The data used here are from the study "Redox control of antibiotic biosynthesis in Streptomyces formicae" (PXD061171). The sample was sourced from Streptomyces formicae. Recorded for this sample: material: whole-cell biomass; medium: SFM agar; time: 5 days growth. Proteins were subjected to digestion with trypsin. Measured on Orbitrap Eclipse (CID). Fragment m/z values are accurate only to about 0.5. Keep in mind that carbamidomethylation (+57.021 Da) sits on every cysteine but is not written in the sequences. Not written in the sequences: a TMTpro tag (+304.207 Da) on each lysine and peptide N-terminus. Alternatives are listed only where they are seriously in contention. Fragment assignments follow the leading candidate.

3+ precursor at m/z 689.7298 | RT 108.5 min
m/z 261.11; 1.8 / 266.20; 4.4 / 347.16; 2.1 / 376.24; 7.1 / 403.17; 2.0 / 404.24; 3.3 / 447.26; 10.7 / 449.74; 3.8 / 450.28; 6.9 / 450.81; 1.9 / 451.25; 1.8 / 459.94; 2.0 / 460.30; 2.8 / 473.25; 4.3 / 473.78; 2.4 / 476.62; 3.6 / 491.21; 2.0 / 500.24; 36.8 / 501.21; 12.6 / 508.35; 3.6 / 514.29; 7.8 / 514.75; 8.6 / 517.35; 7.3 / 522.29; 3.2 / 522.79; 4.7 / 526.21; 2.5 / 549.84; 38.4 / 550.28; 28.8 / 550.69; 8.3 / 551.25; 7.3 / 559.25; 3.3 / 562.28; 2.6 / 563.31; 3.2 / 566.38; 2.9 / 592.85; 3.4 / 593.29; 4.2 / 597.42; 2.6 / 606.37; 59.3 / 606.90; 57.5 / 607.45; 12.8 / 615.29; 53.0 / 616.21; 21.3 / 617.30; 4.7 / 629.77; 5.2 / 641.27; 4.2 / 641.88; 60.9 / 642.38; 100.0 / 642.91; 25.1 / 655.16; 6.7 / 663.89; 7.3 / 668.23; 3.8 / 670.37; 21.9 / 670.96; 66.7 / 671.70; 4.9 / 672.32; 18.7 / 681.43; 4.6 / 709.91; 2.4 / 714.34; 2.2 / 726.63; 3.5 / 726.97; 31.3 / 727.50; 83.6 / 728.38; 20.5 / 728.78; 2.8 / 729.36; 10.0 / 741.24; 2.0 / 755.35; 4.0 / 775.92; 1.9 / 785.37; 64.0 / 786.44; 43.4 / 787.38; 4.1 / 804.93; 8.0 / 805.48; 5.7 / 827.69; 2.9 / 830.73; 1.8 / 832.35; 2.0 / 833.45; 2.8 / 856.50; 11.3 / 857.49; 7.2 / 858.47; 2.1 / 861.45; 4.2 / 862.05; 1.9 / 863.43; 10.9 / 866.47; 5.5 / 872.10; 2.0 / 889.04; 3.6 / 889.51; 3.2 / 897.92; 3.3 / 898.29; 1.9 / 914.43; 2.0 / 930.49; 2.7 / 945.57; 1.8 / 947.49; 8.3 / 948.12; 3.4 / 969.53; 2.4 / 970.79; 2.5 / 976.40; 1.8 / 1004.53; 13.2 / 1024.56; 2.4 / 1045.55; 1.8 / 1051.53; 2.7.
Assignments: y(3) +EVR 403.17, y(4) +P 500.24, y(5) +D 615.29, y(6) +L 728.38, y(7) +G 785.37, y(8) +A 856.50, y(9) +L 969.53, b(1) +V 404.24, b(5) 714.34, b(9)^2 549.84, b(10)^2 +L 606.37, b(11)^2 +A 642.38, b(12)^2 +G 670.37, b(13)^2 +L 726.97, b(17)^2 947.49, a(1) 376.24, y(5) 13C 616.21, y(8) 13C 857.49
Putative IDs:
#1 VPAAALAEALAGLDPEVR: good, 90%
Chemical formula: C86[13C]7H156N22[15N]2O28 | Theoretical neutral mass: 2066.1696 Da | Share of listed intensity explained: 41% | Bond coverage: 10 of 17 | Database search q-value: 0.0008 | Order not shown by the fragments: P2-A5, L6-A9, E16-V17